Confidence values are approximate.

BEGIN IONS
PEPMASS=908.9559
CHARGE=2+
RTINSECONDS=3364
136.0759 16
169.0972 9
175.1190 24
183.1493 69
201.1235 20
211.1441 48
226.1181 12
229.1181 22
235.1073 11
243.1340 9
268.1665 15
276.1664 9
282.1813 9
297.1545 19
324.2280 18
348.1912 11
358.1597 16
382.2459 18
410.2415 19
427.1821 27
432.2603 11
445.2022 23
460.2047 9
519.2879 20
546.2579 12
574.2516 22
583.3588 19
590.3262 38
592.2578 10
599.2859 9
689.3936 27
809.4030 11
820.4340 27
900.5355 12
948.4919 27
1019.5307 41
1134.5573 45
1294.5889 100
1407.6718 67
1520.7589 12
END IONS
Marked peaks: 169.0972 [AP internal], 175.1190 [y1], 183.1493 [PI-CO internal], 201.1235 [VT internal], 211.1441 [PI internal], 226.1181 [GAP internal], 276.1664 [y2], 282.1813 [API internal], 297.1545 [b4], 324.2280 [PIL internal], 382.2459 [a5], 410.2415 [b5], 432.2603 [y4], 519.2879 [y5], 590.3262 [y6], 599.2859 [PILC[Carbamidomethyl]D internal], 689.3936 [y7], 809.4030 [y15²⁺], 820.4340 [y8], 948.4919 [y9], 1019.5307 [y10], 1134.5573 [y11], 1294.5889 [y12], 1407.6718 [y13], 1520.7589 [y14]
Interpretation: AGAPILC[Carbamidomethyl]DAQMVASGVTR (prob. 99%)
Modifications: carbamidomethylation on C7
Elemental formula: C75H129N23O25S2
Calculated monoisotopic mass: 1815.8971 Da
Precursor mass error: +0.1 ppm
Matched intensity: 75%
Bond coverage: 14 of 17
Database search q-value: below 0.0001
Observed mass: 1815.897 Da
Order taken from the database: A1-A3, G15-V16

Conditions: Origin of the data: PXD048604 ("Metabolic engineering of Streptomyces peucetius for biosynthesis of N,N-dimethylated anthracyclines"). Organism: Streptomyces peucetius subsp. caesius. Protease for the digest: trypsin. MS/MS on Q Exactive HF, fragmentation by HCD.